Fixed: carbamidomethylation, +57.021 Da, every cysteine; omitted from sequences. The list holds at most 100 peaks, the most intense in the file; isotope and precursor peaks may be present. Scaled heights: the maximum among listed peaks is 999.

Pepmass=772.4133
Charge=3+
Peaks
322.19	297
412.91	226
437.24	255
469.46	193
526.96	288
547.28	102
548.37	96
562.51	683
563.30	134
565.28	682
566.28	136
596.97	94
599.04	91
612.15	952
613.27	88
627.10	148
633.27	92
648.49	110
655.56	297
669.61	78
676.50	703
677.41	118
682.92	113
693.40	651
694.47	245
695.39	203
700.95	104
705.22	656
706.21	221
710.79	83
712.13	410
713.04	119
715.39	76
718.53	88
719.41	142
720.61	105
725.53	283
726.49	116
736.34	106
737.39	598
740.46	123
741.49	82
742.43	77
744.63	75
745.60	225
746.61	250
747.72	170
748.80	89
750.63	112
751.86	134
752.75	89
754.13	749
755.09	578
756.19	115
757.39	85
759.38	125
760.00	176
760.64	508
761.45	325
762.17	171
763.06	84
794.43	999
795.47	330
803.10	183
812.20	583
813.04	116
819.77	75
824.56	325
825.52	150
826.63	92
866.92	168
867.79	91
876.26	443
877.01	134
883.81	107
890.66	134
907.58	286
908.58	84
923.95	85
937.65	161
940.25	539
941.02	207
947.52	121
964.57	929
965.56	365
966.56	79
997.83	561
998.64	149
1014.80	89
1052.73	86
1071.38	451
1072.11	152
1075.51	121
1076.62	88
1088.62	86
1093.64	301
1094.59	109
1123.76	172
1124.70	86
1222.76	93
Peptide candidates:
* RADVAVLVIDAVEGITQQDFR, probability 99%
PTMs: none | Precursor error: -4.3 ppm | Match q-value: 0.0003 | Observed mass: 2314.218 Da
Peak labels: y(2) = 322.19; b(8)^2 = 412.91; y(3) = 437.24; b(9)^2 = 469.46; b(10)^2 = 526.96; y(4)-H2O or y(9)^2 = 547.28; b(11)^2 = 562.51; y(4) = 565.28; y(4)+i = 566.28; y(10)^2 = 596.97; b(12)^2 = 612.15; b(13)^2 = 676.50; y(5) = 693.40; y(5)+i = 694.47; b(14)^2 = 705.22; b(7) = 725.53; b(7)+i = 726.49; y(13)^2 = 746.61; y(6) = 794.43; y(6)+i = 795.47; b(16)^2 = 812.20; b(8) = 824.56; b(8)+i = 825.52; b(17)^2 = 876.26; y(7) = 907.58; y(7)+i = 908.58; b(9) or y(17)^2 = 937.65; b(18)^2 = 940.25; y(8)-NH3 = 947.52; y(8) = 964.57; y(8)+i = 965.56; b(19)^2 = 997.83; b(10) = 1052.73; b(20)^2 = 1071.38; y(9) = 1093.64; y(9)+i = 1094.59; b(11) = 1123.76; b(11)+i = 1124.70; b(12) = 1222.76

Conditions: Taxon: Chlamydomonas reinhardtii. Conditions of this sample: run type: fraction series; strain: UTEX 2337 (cell wall-less); material: whole cells; extract: nuclear extract (CelLytic PN kit); method: size exclusion fractionation (BioSep-SEC-s4000), Orbitrap Fusion; fraction: 34. Protease: trypsin. Fragments were measured at unit resolution, so match them within 0.5 m/z.